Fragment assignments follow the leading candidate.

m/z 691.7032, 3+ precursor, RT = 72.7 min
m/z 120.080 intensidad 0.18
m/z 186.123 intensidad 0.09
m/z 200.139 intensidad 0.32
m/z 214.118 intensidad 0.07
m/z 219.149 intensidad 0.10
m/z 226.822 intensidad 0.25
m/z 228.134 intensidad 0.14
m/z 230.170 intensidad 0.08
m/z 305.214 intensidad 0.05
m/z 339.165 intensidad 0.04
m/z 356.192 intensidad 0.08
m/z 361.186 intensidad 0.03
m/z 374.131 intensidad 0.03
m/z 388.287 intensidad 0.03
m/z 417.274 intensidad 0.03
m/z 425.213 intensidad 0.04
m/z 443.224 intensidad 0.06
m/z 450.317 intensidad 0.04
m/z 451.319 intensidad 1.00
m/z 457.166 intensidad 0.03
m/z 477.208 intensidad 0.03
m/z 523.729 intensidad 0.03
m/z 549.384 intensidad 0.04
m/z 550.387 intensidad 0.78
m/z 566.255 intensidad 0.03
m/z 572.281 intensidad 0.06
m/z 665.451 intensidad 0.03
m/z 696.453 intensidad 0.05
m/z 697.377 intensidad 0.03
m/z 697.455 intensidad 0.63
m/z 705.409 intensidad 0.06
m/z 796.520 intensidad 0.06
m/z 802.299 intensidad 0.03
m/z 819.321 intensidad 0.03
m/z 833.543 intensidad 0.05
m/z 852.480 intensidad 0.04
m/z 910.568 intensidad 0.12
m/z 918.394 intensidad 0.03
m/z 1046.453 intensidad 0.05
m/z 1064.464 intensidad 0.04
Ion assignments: 451.319 is y1, 550.387 is y2, 697.455 is y3, 796.520 is y4, 910.568 is y5, 228.134 is b2, 356.192 is b3, 443.224 is b4, 1064.464 is b10, 339.165 is b3-NH3, 425.213 is b4-H2O, 572.281 is b5-H2O, 1046.453 is b10-H2O, 200.139 is a2, 186.123 is int(VN-CO), 214.118 is int(VN), 361.186 is int(NVF), 374.131 is int(NSGD), 477.208 is int(QSFN), 120.080 is F immonium, 305.214 is intact tag
Candidates, best first:
  NIQSFNSGDTVNVFVK[TMTpro] | confident
Mods: a TMTpro tag on K16
Formula: C86[13C]7H146N22[15N]2O29
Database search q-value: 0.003
Protein's organism: Bdellovibrio bacteriovorus
Measured neutral mass: 2072.088 Da
Order not shown by the fragments: N1-I2, F5-T10

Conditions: Protein digestion was performed with trypsin. Instrument used: Orbitrap Fusion Lumos.